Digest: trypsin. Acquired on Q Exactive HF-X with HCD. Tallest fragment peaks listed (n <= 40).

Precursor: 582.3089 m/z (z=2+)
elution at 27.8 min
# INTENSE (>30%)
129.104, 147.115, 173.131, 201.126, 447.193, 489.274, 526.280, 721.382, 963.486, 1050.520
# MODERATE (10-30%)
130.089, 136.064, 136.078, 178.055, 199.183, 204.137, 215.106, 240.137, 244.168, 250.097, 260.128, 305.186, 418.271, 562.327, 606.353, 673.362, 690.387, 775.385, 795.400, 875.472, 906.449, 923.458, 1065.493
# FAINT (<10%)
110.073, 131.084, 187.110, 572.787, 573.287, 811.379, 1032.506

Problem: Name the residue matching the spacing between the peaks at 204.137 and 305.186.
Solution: A difference of 101.049 is observed; it matches threonine (T), residue mass 101.048.

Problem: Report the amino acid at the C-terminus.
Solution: Residue: lysine (K).

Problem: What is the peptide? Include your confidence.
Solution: ISGGQDSTLTGK - almost certain

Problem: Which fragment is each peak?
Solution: 147.12: y1; 204.14: y2; 305.19: y3; 418.27: y4; 606.35: y6; 721.38: y7; 963.49: y10; 1050.52: y11; 201.13: b2; 129.10: y1-H2O; 130.09: y1-NH3; 187.11: y2-NH3; 1032.51: y11-H2O; 240.14: b3-H2O; 173.13: a2

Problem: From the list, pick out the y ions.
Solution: y1, y2, y3, y4, y6, y7, y10 and y11.